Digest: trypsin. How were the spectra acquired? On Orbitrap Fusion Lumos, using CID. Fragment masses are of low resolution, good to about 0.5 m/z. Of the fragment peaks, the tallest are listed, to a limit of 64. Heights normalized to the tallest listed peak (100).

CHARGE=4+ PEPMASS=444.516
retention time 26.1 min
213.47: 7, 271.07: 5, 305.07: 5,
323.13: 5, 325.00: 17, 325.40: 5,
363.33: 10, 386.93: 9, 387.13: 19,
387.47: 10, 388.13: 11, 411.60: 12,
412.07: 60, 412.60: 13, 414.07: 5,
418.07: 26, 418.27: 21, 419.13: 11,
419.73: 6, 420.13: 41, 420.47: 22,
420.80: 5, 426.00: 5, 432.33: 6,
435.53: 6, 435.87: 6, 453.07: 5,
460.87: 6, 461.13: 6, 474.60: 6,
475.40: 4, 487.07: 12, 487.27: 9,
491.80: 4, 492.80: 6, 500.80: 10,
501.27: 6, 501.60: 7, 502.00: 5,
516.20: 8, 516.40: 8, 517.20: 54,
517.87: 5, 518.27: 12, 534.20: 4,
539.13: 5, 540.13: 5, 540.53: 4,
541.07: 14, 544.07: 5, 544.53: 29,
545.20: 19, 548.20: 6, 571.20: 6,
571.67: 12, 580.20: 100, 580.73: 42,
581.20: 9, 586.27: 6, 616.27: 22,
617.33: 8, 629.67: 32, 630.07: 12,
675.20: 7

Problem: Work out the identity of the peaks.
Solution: 426.00: y3 +NHR, 541.07: y4 +D, 487.07: y5²⁺ +K(tmtpro), 544.53: y6²⁺ +D, 580.20: y7²⁺ +A, 629.67: y8²⁺ +V, 420.13: y8³⁺, 418.07: b1 +(tmtpro)-I, 517.20: b2 +V, 616.27: b3 +V, 617.33: b3 iso1

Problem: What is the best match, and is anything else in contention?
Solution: (tmtpro)-IVVADK(tmtpro)DNHR
Confidence: 0.99
Not ruled out: none

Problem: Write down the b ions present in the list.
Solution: b1, b2 and b3.

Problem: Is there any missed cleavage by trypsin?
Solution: Total missed: 1 (after K6).

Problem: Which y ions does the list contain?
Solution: y3, y4, y5, y6, y7 and y8.

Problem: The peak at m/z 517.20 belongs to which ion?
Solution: It is b2 at m/z 517.20: the first 2 residues (IV), charge 1+.